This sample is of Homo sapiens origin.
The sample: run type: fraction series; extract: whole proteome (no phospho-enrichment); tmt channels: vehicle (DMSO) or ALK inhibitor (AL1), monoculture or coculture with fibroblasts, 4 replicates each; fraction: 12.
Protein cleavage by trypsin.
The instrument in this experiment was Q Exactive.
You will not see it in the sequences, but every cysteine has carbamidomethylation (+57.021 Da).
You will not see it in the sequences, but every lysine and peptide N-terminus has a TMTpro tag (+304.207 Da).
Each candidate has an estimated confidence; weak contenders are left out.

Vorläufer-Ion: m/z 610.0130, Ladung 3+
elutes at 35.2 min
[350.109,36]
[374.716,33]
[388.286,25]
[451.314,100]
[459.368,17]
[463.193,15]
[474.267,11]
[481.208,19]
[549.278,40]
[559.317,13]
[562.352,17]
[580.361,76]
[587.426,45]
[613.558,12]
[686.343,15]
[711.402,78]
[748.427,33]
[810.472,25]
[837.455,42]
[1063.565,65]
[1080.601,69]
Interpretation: ARTDQAAVMEK
Conf.: very strong
Other contenders: nothing close
Modifications: only the fixed ones; Mass error: +0.1 ppm; Bond coverage: 6 of 10; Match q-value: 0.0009; Residues whose order the peaks leave open: A1-D4, Q5-A6
Peak assignments: {"451.314": "y(1)+", "580.361": "y(2)+", "711.402": "y(3)+", "810.472": "y(4)+", "1080.601": "y(7)+", "748.427": "b(4)+", "374.716": "b(4)++", "474.267": "b(6)++", "559.317": "b(8)++", "562.352": "y(2)-H2O+", "1063.565": "y(7)-NH3+"}